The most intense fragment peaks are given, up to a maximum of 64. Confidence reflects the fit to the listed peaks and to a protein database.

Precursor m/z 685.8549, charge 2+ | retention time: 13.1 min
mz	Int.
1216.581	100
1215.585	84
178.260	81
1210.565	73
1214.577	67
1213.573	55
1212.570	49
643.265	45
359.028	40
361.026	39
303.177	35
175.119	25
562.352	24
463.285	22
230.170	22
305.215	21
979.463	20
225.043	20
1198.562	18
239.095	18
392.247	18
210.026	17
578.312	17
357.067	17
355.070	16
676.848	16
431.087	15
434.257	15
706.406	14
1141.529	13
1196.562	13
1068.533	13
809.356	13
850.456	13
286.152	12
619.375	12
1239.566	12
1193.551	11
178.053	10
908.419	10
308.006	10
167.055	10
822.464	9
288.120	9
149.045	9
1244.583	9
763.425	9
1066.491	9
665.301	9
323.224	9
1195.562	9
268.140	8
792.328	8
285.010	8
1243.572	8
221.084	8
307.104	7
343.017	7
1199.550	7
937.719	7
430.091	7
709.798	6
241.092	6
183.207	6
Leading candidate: [TMTpro]-SAVGSGSW[Dioxidation]QR
Match confidence: high, 90%
Modified residues: a TMTpro tag on the N-terminus and dioxidation on W8 | Chemical formula: C51[13C]7H92N16[15N]2O20 | Matched intensity: 23% | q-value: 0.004 | Protein's organism: Mus musculus | Precursor neutral mass: 1369.695 Da | Stretches of unproven order: none
Peak assignments:
mz,ion
175.119,y1
286.152,y2-NH3
303.177,y2
305.215,whole tag
392.247,b1
463.285,b2
562.352,b3
619.375,b4
665.301,y5
676.848,precursor-H2O++
706.406,b5
763.425,b6
792.328,y7-NH3
809.356,y7
822.464,a7
850.456,b7
908.419,y8
979.463,y9
1068.533,b8

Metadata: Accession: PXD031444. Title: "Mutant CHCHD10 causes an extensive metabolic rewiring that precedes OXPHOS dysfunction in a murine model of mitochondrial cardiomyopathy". Taxonomy: Mus musculus. enzyme=trypsin. The instrument in this experiment was Orbitrap Fusion Lumos; ions were fragmented by HCD.